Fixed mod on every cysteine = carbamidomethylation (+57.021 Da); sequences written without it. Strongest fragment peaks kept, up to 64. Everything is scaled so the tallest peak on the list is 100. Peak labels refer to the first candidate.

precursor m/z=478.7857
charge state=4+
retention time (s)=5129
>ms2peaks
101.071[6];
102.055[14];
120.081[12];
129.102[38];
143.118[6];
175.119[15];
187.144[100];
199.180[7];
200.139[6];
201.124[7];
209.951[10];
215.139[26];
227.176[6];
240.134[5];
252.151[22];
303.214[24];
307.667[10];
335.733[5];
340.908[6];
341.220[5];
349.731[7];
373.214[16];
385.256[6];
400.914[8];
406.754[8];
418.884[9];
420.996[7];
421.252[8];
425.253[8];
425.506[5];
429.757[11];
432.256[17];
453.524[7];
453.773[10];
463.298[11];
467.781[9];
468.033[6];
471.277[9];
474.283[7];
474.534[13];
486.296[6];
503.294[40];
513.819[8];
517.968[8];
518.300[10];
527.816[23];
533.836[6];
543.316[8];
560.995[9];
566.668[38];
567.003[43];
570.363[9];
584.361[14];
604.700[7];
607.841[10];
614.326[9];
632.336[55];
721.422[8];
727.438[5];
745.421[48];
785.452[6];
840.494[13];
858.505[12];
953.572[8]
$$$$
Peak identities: 175.119 y1 +R; 303.214 y2 +K; 432.256 y3 +E; 503.294 y4 +A; 252.151 y4++; 632.336 y5 +E; 745.421 y6 +L; 373.214 y6++; 858.505 y7 +L; 429.757 y7++; 486.296 y8++ +L; 543.316 y9++ +N; 607.841 y10++ +E; 721.422 y12++ +KV; 785.452 y13++ +Q; 566.668 y14+++ +K; 425.253 y14++++; 453.524 y15++++ +L; 215.139 b2 +TL; 349.731 b6++; 471.277 b8++ +EN; 527.816 b9++ +L; 584.361 b10++ +L; 614.326 y5-H2O; 307.667 y5-H2O++; 840.494 y7-H2O; 953.572 y8-H2O; 341.220 b6-NH3++; 187.144 a2; 474.283 parent-H2O++++; 474.534 parent-NH3++++; 199.180 internal LL-CO; 227.176 internal LL; 385.256 internal KQK; 101.071 imm Q; 102.055 imm E; 425.506 y14++++ iso1; 453.773 y15++++ iso1; 567.003 y14+++ iso1
First choice: TLKQKVENLLLEAEKR
Match confidence: near certain, 99%
Other possibilities: none
Backbone bonds with an ion: 14 of 15 | Protein match: Rho-associated protein kinase 2 (ROCK2, O75116) | Residues: 745-760 | Taxon: Homo sapiens

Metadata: The sample originates from Homo sapiens. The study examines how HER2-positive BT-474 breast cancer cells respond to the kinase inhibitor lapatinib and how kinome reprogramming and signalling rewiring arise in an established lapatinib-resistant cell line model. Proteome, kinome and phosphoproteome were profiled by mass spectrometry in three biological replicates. Sample conditions: material: cultured breast cancer cells; fraction: 01. Digestion of the proteins employed trypsin. Fragmentation | HCD.